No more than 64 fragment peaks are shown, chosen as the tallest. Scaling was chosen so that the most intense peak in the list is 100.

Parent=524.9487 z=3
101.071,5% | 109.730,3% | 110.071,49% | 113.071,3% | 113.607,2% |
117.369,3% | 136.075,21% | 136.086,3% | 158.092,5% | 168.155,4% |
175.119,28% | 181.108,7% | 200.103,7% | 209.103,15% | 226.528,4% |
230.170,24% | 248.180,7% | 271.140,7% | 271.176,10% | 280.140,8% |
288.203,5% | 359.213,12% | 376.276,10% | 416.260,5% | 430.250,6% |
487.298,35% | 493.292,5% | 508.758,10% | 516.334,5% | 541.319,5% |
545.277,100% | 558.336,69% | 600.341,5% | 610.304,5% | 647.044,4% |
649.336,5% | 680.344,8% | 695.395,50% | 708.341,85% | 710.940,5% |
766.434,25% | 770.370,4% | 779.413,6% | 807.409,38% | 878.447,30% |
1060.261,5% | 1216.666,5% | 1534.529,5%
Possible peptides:
- [+229.1629]-EADYVAHAAQLR | almost certain, 99%
Modifications: a TMT 6/10/11-plex tag on the N-terminus | Calculated mass: 1571.8259 Da | Precursor error: -1.0 ppm | Explained intensity: 86% | Bond coverage: 11 of 11 | Measured neutral mass: 1571.824 Da | Stretches of unproven order: none
Peak identities:
101.071,5% imm Q | 109.730,3% unknown | 110.071,49% imm H | 113.071,3% unknown | 113.607,2% unknown |
117.369,3% unknown | 136.075,21% imm Y | 136.086,3% unknown | 158.092,5% y1-NH3 | 168.155,4% unknown |
175.119,28% y1 | 181.108,7% internal AH-CO | 200.103,7% internal AQ | 209.103,15% internal AH | 226.528,4% unknown |
230.170,24% intact tag | 248.180,7% unknown | 271.140,7% internal AAQ | 271.176,10% y2-NH3 | 280.140,8% internal AHA |
288.203,5% y2 | 359.213,12% b1 | 376.276,10% unknown | 416.260,5% y3 | 430.250,6% b2 |
487.298,35% y4 | 493.292,5% unknown | 508.758,10% unknown | 516.334,5% unknown | 541.319,5% unknown |
545.277,100% b3 | 558.336,69% y5 | 600.341,5% unknown | 610.304,5% unknown | 647.044,4% unknown |
649.336,5% unknown | 680.344,8% a4 | 695.395,50% y6 | 708.341,85% b4 | 710.940,5% unknown |
766.434,25% y7 | 770.370,4% unknown | 779.413,6% a5 | 807.409,38% b5 | 878.447,30% b6 |
1060.261,5% unknown | 1216.666,5% unknown | 1534.529,5% unknown

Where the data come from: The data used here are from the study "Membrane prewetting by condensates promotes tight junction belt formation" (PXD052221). Sampled organism(s): Canis lupus familiaris. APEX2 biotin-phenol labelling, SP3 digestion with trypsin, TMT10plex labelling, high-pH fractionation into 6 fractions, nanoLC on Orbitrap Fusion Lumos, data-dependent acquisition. The sample was digested using trypsin. Analysis was carried out on Orbitrap Fusion Lumos.